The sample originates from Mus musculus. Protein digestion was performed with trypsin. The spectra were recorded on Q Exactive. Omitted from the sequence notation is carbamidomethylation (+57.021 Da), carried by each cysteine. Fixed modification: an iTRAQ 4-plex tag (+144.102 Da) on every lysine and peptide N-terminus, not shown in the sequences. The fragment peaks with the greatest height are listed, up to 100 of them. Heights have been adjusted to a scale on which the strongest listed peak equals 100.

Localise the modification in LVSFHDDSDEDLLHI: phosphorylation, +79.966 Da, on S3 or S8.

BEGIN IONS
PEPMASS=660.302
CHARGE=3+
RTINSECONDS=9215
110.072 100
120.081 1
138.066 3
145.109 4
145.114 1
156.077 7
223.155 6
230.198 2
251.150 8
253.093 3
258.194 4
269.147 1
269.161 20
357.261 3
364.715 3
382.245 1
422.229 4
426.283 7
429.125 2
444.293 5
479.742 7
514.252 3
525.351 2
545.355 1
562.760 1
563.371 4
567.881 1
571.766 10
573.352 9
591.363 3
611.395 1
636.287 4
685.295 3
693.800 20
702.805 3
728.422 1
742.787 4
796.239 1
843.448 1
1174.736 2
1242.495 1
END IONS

Localization to S8 is in line with b6(2+) at 422.229, b3 at 444.293 and b7(2+) at 479.742; localization to S3 is not. Assigned site S8: LVSFHDDS(ph)DEDLLHI.

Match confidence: confident, 99%
Annotated peaks: 110.072 [Imm-H], 120.081 [Imm-F], 145.109 [intact tag], 230.198 [a1], 251.150 [y2-H2O], 253.093 [HD internal], 258.194 [b1], 269.161 [y2], 357.261 [b2], 364.715 [b5(2+)], 382.245 [y3], 422.229 [b6(2+)], 426.283 [b3-H2O], 444.293 [b3], 479.742 [b7(2+)], 514.252 [b8-H3PO4(2+)], 563.371 [a4], 571.766 [b9-H3PO4(2+)], 573.352 [b4-H2O], 591.363 [b4], 636.287 [b10-H3PO4(2+)], 693.800 [b11-H3PO4(2+)], 728.422 [b5], 742.787 [b11(2+)], 843.448 [b6]